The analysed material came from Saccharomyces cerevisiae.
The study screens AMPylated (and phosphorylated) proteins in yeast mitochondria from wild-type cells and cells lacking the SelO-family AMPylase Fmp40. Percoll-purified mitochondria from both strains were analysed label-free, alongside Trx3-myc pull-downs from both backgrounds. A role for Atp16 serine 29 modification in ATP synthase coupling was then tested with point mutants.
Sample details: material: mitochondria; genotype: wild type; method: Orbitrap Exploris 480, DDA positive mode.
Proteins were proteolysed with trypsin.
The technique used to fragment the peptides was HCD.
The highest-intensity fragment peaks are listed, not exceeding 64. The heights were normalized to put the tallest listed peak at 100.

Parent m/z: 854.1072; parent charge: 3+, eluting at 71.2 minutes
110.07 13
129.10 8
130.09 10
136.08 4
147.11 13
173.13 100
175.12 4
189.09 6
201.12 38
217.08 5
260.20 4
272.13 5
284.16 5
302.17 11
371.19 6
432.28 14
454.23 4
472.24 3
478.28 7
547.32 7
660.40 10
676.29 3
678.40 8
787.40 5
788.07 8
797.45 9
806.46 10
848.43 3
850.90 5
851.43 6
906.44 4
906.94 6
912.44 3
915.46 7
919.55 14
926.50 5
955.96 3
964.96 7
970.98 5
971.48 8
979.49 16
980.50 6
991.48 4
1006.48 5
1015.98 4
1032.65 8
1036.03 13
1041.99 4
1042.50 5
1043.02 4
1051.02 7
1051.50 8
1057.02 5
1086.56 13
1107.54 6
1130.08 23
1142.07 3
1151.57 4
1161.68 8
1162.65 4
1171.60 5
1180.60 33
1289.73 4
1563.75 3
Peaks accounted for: 147.11 is y1; 260.20 is y2; 432.28 is y4; 547.32 is y5; 660.40 is y6; 797.45 is y7; 926.50 is y8; 851.43 is y14++; 915.46 is y15++; 979.49 is y16++; 1036.03 is y17++; 1086.56 is y18++; 1130.08 is y19++; 1180.60 is y20++; 787.40 is y20+++; 201.12 is b2; 302.17 is b3; 129.10 is y1-H2O; 130.09 is y1-NH3; 906.94 is y15-NH3++; 970.98 is y16-NH3++; 1171.60 is y20-H2O++; 284.16 is b3-H2O; 371.19 is b4-H2O; 472.24 is b5-H2O; 1142.07 is b20-H2O++; 173.13 is a2; 848.43 is prec-NH3+++; 189.09 is int TS; 110.07 is imm. H; 971.48 is y16-NH3++ isotope
Assignment: SLTSTIQQFRDDELEHLDTAIK [very strong, 99%]
PTMs: none
Calculated monoisotopic mass: 2559.2817 Da
Precursor mass error: +7.1 ppm
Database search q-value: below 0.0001
From protein: 5-demethoxyubiquinone hydroxylase, mitochondrial (CAT5, P41735)
Species: Saccharomyces cerevisiae
Observed mass: 2559.300 Da
Order taken from the database: S1-L2, F9-L14, T19-A20
Probably co-isolated: SETTQELLQTVGFVR (2+), giving 175.12 is y1; 217.08 is b2; 478.28 is y4; 676.29 is b6; 678.40 is y6; 806.46 is y7; 919.55 is y8; 1289.73 is y11